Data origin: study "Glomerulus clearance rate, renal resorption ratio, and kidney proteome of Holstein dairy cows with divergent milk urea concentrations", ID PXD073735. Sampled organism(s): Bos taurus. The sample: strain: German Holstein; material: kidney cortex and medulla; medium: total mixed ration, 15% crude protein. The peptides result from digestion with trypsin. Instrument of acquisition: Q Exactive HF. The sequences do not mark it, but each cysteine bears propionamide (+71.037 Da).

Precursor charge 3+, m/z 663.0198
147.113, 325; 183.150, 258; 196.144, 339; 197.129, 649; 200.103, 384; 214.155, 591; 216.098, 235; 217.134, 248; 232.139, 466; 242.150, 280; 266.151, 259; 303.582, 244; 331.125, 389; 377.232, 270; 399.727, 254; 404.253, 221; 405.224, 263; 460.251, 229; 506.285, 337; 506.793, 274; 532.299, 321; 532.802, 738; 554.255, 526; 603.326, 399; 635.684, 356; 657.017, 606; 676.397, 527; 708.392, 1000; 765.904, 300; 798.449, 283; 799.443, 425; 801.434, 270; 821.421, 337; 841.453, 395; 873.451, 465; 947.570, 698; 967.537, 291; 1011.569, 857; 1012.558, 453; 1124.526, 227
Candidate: QLSQDPIGHPIM[+15.9949]HLSGIK (prob. 90%)
Modified residues: oxidation on M12; Monoisotopic mass: 1986.0357 Da; Cleavages seen: 8 of 17; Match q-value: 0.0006; Protein's organism: Bos taurus; Order not fixed by the main ion series: Q1-L2, S3-Q4, P6-I7, G8-H9, P10-I11, M12-L14, S15-I17
Assigned peaks:
147.113, 325 y1; 183.150, 258 ?; 196.144, 339 ?; 197.129, 649 ?; 200.103, 384 ?; 214.155, 591 a2; 216.098, 235 int SQ; 217.134, 248 ?; 232.139, 466 ?; 242.150, 280 b2; 266.151, 259 ?; 303.582, 244 ?; 331.125, 389 int SQD; 377.232, 270 ?; 399.727, 254 ?; 404.253, 221 y4; 405.224, 263 int PIGH; 460.251, 229 ?; 506.285, 337 y9^2; 506.793, 274 ?; 532.299, 321 ?; 532.802, 738 ?; 554.255, 526 b5-H2O; 603.326, 399 y11^2; 635.684, 356 ?; 657.017, 606 p-H2O^3; 676.397, 527 y13-CH4SO^2; 708.392, 1000 y13^2; 765.904, 300 y14^2; 798.449, 283 ?; 799.443, 425 ?; 801.434, 270 y7; 821.421, 337 b8-H2O; 841.453, 395 y16-CH4SO^2; 873.451, 465 y16^2; 947.570, 698 y9-CH4SO; 967.537, 291 ?; 1011.569, 857 y9; 1012.558, 453 ?; 1124.526, 227 ?